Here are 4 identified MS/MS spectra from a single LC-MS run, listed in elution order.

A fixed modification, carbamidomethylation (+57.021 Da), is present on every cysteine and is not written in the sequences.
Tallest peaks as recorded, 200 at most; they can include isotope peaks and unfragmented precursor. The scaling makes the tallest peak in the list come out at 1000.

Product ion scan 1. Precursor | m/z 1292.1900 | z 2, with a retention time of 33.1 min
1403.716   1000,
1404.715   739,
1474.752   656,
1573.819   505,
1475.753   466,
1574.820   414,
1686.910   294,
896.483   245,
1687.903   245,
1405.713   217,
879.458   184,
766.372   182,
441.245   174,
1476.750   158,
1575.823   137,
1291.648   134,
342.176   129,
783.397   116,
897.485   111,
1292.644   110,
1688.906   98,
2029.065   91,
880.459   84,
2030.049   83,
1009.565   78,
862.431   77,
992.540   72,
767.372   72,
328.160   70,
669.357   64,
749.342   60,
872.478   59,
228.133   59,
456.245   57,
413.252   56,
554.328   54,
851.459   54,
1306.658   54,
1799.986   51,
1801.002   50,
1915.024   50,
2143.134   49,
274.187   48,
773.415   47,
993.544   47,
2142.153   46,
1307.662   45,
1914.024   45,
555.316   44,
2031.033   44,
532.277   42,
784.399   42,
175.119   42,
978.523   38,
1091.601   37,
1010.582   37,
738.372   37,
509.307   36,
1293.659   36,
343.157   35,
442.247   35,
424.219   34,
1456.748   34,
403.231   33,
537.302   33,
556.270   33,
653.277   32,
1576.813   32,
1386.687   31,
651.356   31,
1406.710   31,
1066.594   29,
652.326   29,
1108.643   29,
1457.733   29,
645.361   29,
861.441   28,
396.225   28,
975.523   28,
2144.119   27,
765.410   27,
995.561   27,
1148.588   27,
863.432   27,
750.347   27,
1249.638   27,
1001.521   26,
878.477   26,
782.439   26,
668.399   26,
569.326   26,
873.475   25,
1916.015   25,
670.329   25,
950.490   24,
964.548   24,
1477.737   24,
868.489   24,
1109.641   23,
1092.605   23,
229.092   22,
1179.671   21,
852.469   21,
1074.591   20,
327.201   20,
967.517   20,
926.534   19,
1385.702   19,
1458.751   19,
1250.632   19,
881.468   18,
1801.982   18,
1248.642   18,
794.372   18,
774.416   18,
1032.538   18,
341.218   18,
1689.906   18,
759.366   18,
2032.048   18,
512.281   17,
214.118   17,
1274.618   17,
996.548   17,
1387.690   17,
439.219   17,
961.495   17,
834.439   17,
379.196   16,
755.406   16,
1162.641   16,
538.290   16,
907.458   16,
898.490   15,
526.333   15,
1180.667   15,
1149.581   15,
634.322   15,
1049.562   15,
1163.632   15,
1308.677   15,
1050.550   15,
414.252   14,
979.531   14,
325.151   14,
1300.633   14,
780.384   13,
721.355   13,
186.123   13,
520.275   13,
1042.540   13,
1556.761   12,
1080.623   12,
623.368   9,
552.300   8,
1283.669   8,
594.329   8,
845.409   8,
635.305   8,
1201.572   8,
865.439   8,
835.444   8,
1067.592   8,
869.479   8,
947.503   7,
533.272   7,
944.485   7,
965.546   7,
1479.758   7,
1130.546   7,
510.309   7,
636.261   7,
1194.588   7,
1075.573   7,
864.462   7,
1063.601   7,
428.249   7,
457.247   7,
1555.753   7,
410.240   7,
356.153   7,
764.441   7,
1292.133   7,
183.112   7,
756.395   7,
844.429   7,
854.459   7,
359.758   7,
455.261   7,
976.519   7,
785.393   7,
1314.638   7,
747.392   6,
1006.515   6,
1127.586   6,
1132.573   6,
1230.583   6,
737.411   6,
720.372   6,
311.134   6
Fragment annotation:
ion	m/z
y1	175.12
y2	274.19
y3	403.23
y4	532.28
y5	645.36
y6	773.42
y7	872.48
y8	1001.52
y9	1148.59
y10	1249.64
y11	1306.66
y12	1403.72
y13	1474.75
y14	1573.82
y15	1686.91
y16	1799.99
y17	1914.02
y18	2029.07
y19	2142.15
b2	228.13
b3	342.18
b4	441.25
b5	554.33
b6	669.36
b7	783.40
b8	896.48
b9	1009.57
b10	1108.64
b11	1179.67
y6-H2O	755.41
y6-NH3	756.40
y12-H2O	1385.70
y12-NH3	1386.69
y13-H2O	1456.75
y13-NH3	1457.73
y18-NH3++	1006.52
b3-NH3	325.15
b4-NH3	424.22
b5-NH3	537.30
b6-NH3	652.33
b7-NH3	766.37
b8-H2O	878.48
b8-NH3	879.46
b9-NH3	992.54
b10-NH3	1091.60
b11-NH3	1162.64
a4	413.25
a5	526.33
a8	868.49
internal-NV-CO	186.12
internal-NV	214.12
internal-NN	229.09
internal-NVI	327.20
internal-NNV	328.16
internal-NLI	341.22
internal-IDNL	456.25
a4 M+1	414.25
b4 M+1	442.25
internal-IDNL M+1	457.25
b7-NH3 M+1	767.37
y6 M+1	774.42
b7 M+1	784.40
y7 M+1	873.48
b8-NH3 M+1	880.46
b8-NH3 M+2	881.47
b8 M+1	897.49
b8 M+2	898.49
b9-NH3 M+1	993.54
b10-NH3 M+1	1092.61
b10 M+1	1109.64
b11 M+1	1180.67
y10 M+1	1250.63
y11 M+1	1307.66
y11 M+2	1308.68
y12-NH3 M+1	1387.69
y12 M+1	1404.72
y12 M+2	1405.71
y12 M+3	1406.71
y13 M+1	1475.75
y13 M+2	1476.75
y14 M+1	1574.82
y14 M+2	1575.82
y14 M+3	1576.81
y15 M+1	1687.90
y15 M+2	1688.91
y15 M+3	1689.91
y16 M+1	1801.00
y17 M+1	1915.02
y17 M+2	1916.02
Peptide matches:
#1 INNVIDNLIVAPGTFEVQIEEVR selected as M+1 | strong, 90%
Modifications: none

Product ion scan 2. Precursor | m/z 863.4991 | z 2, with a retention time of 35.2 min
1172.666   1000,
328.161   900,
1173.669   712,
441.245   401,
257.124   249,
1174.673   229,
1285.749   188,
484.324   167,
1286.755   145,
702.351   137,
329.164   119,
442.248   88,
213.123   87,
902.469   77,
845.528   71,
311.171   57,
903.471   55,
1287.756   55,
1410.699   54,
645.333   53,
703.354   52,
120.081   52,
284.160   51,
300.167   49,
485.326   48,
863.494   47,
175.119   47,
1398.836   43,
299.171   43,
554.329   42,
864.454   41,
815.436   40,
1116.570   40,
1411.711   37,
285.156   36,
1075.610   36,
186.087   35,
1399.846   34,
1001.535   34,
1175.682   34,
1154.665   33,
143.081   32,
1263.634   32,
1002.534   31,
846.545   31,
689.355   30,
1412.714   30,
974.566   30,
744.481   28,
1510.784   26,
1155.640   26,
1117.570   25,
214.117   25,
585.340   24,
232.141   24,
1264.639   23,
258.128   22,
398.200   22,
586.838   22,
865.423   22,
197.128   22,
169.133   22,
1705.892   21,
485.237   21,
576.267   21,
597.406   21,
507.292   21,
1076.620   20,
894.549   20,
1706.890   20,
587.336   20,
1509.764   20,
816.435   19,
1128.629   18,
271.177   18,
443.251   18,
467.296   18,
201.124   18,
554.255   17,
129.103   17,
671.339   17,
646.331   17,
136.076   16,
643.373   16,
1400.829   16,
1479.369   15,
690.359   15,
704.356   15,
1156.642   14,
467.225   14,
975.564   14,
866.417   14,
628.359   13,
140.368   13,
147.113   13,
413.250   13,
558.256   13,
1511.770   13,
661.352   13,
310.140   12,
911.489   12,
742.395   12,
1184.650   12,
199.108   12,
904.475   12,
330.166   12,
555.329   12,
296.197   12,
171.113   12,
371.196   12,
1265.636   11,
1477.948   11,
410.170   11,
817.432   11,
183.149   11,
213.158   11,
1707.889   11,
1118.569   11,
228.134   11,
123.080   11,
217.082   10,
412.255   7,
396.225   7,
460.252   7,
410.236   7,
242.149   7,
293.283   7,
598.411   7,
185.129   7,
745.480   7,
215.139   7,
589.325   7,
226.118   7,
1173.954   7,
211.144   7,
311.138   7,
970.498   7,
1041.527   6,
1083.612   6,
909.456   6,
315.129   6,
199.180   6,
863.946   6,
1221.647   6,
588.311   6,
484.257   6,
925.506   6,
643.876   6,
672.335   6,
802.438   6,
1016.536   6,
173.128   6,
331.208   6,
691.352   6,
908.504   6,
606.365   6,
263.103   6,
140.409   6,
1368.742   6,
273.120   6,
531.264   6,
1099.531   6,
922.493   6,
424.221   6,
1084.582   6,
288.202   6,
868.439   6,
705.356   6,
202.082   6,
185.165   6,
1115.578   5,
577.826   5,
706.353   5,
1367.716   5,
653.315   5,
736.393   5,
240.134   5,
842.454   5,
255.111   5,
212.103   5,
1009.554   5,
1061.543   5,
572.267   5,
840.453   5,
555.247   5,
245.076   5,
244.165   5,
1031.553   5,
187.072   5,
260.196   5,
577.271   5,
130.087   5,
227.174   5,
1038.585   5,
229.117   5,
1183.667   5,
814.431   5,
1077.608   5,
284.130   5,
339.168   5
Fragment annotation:
ion	m/z
y1	175.12
y2	288.20
y4	484.32
y5	597.41
y6	744.48
y7	845.53
y8	974.57
y9	1075.61
y10	1172.67
y10++	586.84
y11	1285.75
y11++	643.37
y12	1398.84
b1	143.08
b2	257.12
b3	328.16
b4	441.25
b5	554.33
y2-NH3	271.18
y4-NH3	467.30
y10-H2O	1154.67
y10-NH3	1155.64
y10-H2O++	577.83
b3-NH3	311.14
b4-NH3	424.22
a3	300.17
a4	413.25
prec++	863.49
internal-PV-CO	169.13
internal-PT-CO	171.11
internal-LP-CO	183.15
internal-AL	185.13
internal-VI-CO	185.17
internal-NA	186.09
internal-PV	197.13
internal-PT	199.11
internal-LL-CO	199.18
internal-LP	211.14
internal-VI	213.16
internal-LL	227.17
internal-NAL	299.17
internal-NALL	412.26
internal-PTETF	576.27
imm. F	120.08
b2 M+1	258.13
b3 M+1	329.16
b3 M+2	330.17
b4 M+1	442.25
b4 M+2	443.25
y4 M+1	485.33
b5 M+1	555.33
internal-PTETF M+1	577.27
y10++ M+1	587.34
y5 M+1	598.41
y11++ M+1	643.88
y6 M+1	745.48
y8 M+1	975.56
y9 M+1	1076.62
y10-NH3 M+1	1156.64
y10 M+1	1173.67
y10 M+2	1174.67
y10 M+3	1175.68
y11 M+1	1286.76
y11 M+2	1287.76
y12 M+1	1399.85
Peptide matches:
#1 (+43.01)-VNALLPTETFIPVIR | very strong, 99%
Modifications: carbamylation on the N-terminus
Precursor error: +0.7 ppm

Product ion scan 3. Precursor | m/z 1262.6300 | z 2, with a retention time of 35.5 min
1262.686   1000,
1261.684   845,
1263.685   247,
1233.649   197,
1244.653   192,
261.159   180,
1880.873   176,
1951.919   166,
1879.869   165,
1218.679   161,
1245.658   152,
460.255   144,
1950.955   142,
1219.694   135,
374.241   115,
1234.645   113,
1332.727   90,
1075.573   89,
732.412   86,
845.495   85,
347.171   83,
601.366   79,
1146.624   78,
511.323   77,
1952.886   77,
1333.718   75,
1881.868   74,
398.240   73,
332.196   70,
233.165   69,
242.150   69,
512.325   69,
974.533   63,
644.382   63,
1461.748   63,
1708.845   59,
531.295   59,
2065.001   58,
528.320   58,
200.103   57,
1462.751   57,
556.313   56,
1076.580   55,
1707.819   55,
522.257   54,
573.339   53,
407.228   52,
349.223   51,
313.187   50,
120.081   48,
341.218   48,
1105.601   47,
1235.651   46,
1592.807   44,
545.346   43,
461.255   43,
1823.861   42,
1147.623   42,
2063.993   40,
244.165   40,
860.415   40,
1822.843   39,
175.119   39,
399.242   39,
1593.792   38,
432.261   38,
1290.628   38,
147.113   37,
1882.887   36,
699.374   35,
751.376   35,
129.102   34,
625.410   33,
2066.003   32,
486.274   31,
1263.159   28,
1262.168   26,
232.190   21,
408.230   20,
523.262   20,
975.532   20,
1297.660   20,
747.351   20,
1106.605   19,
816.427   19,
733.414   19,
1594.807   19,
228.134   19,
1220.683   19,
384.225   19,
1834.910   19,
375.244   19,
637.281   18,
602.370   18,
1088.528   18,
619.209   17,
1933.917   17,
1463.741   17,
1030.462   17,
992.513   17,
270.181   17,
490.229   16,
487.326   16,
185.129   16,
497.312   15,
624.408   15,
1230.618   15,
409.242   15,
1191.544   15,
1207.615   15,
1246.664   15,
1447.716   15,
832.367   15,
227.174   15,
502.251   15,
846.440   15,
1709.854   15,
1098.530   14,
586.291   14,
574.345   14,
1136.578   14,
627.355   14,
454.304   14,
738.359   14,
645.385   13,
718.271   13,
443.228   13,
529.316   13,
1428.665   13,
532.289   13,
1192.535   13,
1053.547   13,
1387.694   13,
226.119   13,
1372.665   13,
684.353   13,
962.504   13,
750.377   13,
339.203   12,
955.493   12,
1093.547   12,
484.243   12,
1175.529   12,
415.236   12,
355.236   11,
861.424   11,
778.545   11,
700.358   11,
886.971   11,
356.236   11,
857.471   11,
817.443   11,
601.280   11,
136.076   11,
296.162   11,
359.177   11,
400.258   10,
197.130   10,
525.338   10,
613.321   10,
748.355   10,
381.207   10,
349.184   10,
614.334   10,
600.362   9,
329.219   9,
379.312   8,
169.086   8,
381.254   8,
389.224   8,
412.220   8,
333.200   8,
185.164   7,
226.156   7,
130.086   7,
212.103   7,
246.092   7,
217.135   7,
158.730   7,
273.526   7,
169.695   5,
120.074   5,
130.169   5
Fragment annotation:
ion	m/z
y1	147.11
y3	374.24
y4	487.33
y5	601.37
y6	732.41
y7	845.50
y8	974.53
y9	1075.57
y10	1146.62
y11	1233.65
y12	1332.73
y13	1461.75
y14	1592.81
y15	1707.82
y16	1822.84
y17	1879.87
y19	2063.99
b2	261.16
b3	332.20
b4	460.26
b5	573.34
b6	644.38
b8	816.43
b11	1191.54
b12	1290.63
y1-H2O	129.10
y1-NH3	130.09
y18-NH3	1933.92
b4-NH3	443.23
b5-NH3	556.31
b6-NH3	627.36
a2	233.17
a4	432.26
a5	545.35
internal-LA	185.13
internal-AQ	200.10
internal-IL	227.17
internal-NI	228.13
internal-QL	242.15
internal-MN	246.09
internal-AQL	313.19
internal-NIL	341.22
internal-FAQ	347.17
internal-LMN	359.18
internal-AQLA	384.23
imm. F	120.08
b3 M+1	333.20
y3 M+1	375.24
b4 M+1	461.26
b5 M+1	574.35
y5 M+1	602.37
b6 M+1	645.39
y6 M+1	733.41
y8 M+1	975.53
y9 M+1	1076.58
y10 M+1	1147.62
y11 M+1	1234.65
y11 M+2	1235.65
y12 M+1	1333.72
y13 M+1	1462.75
y16 M+1	1823.86
y17 M+1	1880.87
y17 M+2	1881.87
y19 M+1	2065.00
y19 M+2	2066.00
Peptide matches:
#1 LFAQLAGDDMEVSATELMNILNK selected as M+1 | strong, 90%
Modifications: none

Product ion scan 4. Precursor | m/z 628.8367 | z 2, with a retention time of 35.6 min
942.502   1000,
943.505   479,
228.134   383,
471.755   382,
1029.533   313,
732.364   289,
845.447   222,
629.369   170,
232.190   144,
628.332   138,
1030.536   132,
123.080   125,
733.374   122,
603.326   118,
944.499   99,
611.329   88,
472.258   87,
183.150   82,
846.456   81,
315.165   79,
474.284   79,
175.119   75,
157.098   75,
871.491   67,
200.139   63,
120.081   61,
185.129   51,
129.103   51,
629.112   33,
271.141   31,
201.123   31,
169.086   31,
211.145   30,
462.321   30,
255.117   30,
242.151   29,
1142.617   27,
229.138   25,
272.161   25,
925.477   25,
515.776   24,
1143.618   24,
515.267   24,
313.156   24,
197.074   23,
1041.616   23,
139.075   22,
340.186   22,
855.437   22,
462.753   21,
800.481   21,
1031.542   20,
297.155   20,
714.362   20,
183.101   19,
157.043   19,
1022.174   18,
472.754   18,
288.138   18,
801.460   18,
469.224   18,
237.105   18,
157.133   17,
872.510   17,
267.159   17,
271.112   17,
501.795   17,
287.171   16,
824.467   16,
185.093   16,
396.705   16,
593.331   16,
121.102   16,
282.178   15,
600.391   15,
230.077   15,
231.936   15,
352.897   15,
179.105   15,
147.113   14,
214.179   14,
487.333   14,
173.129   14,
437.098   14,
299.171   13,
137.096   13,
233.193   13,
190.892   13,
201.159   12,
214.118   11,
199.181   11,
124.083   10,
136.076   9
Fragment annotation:
ion	m/z
y1	175.12
y3	474.28
y4	603.33
y5	732.36
y6	845.45
y7	942.50
y7++	471.76
y8	1029.53
y8++	515.27
y9	1142.62
b2	228.13
b3	315.17
y5-H2O	714.36
y7-NH3	925.48
y7-H2O++	462.75
b3-H2O	297.16
a2	200.14
a3	287.17
internal-SP-CO	157.10
internal-LS-CO	173.13
internal-PL-CO	183.15
internal-SP	185.09
internal-LS	201.12
internal-PL	211.15
internal-PLE	340.19
b2 M+1	229.14
y7++ M+1	472.26
y5 M+1	733.37
y6 M+1	846.46
y7 M+1	943.51
y8 M+1	1030.54
y8 M+2	1031.54
y9 M+1	1143.62
Peptide matches:
#1 (+43.01)-ALSPLEEWLR | very strong, 99%
Modifications: carbamylation on the N-terminus
Precursor error: +2.2 ppm

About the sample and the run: Source organism: Homo sapiens. Conditions of this sample: run type: fraction series; strain: HEK293; material: cells; fraction: 04. Protease: trypsin. Peptides were fragmented with HCD.